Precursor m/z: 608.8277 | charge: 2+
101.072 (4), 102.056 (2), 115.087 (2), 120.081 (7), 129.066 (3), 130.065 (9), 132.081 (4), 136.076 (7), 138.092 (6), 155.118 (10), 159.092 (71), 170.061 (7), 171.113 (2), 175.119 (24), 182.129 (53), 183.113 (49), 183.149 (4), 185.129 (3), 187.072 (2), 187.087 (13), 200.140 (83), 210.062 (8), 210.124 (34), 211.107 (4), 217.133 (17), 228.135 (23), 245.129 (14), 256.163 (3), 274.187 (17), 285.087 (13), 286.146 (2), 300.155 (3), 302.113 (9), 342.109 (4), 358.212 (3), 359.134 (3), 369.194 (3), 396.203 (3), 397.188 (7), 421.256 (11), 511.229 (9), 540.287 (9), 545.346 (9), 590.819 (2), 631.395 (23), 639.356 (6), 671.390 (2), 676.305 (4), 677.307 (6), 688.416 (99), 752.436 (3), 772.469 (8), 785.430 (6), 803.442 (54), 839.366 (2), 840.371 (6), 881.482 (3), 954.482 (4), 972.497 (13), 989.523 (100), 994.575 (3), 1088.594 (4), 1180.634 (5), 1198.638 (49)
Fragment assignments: 175.12: y1, 274.19: y2, 421.26: y3, 631.40: y5, 688.42: y6, 803.44: y7, 989.52: y8, 1088.59: y9, 228.14: b2, 671.39: y6-NH3, 785.43: y7-H2O, 972.50: y8-NH3, 210.12: b2-H2O, 211.11: b2-NH3, 396.20: b3-H2O, 397.19: b3-NH3, 511.23: b4-H2O, 101.07: a1, 200.14: a2, 302.11: WD internal, 358.21: PLF internal, 359.13: WDG internal, 120.08: Imm-F, 159.09: Imm-W
Call: QVWDGPLFVR (confidence 99%)
Chemical formula: C58H85N15O14
Matched intensity: 63%
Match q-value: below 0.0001
Protein: NADPH dehydrogenase (namA, P54550)
Position in protein: 206-215
Organism: Bacillus subtilis

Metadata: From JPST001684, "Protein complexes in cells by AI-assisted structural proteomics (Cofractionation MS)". This sample is of Bacillus subtilis subsp. subtilis str. 168 origin. The sample: strain: 168. The peptides come from proteins digested with trypsin. For these measurements the instrument was Q Exactive.